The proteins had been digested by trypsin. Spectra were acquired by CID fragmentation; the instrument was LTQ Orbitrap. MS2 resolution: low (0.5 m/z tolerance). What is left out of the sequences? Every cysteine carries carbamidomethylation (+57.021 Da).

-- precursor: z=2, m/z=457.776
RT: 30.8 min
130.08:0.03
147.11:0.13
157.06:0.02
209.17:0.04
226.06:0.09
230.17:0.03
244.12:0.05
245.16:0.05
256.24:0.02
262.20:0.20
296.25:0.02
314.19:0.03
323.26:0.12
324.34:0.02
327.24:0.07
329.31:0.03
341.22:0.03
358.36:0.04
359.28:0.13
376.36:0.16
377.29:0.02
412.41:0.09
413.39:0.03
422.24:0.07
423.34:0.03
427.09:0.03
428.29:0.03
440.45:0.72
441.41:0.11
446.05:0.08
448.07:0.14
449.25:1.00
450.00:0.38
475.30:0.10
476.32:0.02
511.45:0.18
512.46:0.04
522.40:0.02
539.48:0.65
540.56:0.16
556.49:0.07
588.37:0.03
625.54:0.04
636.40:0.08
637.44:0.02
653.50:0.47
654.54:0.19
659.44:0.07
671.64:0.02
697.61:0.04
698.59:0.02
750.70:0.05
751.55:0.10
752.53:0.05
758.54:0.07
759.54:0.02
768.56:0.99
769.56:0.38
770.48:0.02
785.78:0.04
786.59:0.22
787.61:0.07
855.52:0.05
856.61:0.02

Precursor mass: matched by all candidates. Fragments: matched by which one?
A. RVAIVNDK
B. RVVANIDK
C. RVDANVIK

A

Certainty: 0.98
Matched peaks: 147.11: y1+, 262.20: y2+, 376.36: y3+, 475.30: y4+, 588.37: y5+, 659.44: y6+, 758.54: y7+, 256.24: b2+, 327.24: b3+, 440.45: b4+, 539.48: b5+, 653.50: b6+, 768.56: b7+, 244.12: y2-H2O+, 245.16: y2-NH3+, 359.28: y3-NH3+, 522.40: b5-NH3+, 636.40: b6-NH3+, 751.55: b7-NH3+, 412.41: a4+, 511.45: a5+, 625.54: a6+, 449.25: prec-H2O++, 377.29: y3+ isotope, 441.41: b4+ isotope, 476.32: y4+ isotope, 540.56: b5+ isotope, 637.44: b6-NH3+ isotope, 654.54: b6+ isotope, 752.53: b7-NH3+ isotope, 759.54: y7+ isotope, 769.56: b7+ isotope